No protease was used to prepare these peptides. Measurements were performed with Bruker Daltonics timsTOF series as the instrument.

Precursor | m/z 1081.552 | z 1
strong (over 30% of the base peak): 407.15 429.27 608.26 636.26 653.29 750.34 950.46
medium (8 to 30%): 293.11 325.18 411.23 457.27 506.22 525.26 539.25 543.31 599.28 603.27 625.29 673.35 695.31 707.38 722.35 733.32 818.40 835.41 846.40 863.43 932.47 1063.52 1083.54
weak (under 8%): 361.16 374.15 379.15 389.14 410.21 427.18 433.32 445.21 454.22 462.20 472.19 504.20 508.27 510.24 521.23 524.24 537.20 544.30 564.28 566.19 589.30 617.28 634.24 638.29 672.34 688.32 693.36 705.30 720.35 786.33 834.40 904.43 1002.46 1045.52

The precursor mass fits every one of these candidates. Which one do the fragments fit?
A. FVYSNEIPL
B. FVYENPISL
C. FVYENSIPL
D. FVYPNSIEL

Pick B, FVYENPISL. b and y ions matched: 4 for A, 10 for B, 8 for C and 4 for D.

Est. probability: 0.99
Interpreted peaks: {"429.27": "y4", "543.31": "y5", "672.34": "y6", "835.41": "y7", "410.21": "b3", "539.25": "b4", "653.29": "b5", "750.34": "b6", "863.43": "b7", "950.46": "b8", "818.40": "y7-NH3", "521.23": "b4-H2O", "636.26": "b5-NH3", "733.32": "b6-NH3", "846.40": "b7-NH3", "932.47": "b8-H2O", "625.29": "a5", "722.35": "a6", "1063.52": "precursor-H2O", "293.11": "internal-YE", "325.18": "internal-NPI", "389.14": "internal-YEN-H2O", "407.15": "internal-YEN", "454.22": "internal-ENPI", "504.20": "internal-YENP", "506.22": "internal-VYEN", "544.30": "y5 isotope"}